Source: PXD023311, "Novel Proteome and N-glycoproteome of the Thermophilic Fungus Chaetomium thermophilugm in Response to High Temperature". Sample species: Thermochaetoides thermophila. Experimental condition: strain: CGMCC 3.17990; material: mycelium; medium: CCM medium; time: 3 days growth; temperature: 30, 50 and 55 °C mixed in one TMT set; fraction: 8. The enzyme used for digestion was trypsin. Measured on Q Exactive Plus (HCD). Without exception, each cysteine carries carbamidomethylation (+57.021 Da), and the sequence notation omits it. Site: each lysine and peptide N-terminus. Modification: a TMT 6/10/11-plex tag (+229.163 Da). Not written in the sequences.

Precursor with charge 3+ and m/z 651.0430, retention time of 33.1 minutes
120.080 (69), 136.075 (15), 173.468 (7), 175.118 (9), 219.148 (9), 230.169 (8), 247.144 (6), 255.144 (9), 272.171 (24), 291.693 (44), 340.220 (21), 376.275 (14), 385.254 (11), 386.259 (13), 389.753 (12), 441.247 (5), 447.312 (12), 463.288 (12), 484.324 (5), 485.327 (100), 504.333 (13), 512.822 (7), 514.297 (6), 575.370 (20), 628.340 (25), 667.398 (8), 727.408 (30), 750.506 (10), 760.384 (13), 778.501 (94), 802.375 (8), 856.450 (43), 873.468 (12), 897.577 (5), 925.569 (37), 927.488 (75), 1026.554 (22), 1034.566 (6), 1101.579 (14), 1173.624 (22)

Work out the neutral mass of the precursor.
(m/z − 1.00728) × 3 = 1950.107 Da.

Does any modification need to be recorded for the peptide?
The answer is no.

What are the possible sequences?
1. GVVPPVFVAEVNELPR: near certain, 99%

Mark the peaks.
{"120.080": "imm(F)", "175.118": "y1", "219.148": "int VF-CO", "230.169": "tag ion", "247.144": "int VF", "255.144": "y2-NH3", "272.171": "y2", "385.254": "y3", "386.259": "b2", "441.247": "int PPVF", "485.327": "b3", "514.297": "y4", "628.340": "y5", "727.408": "y6", "750.506": "a6", "778.501": "b6", "856.450": "y7", "897.577": "a7", "925.569": "b7", "927.488": "y8", "1026.554": "y9", "1173.624": "y10"}
Probable second peptide in the scan: ECQLLIDYLGAAK [z=3] - y1 376.275, y2 447.312, y4 575.370, b4 760.384, b5 873.468, b7 1101.579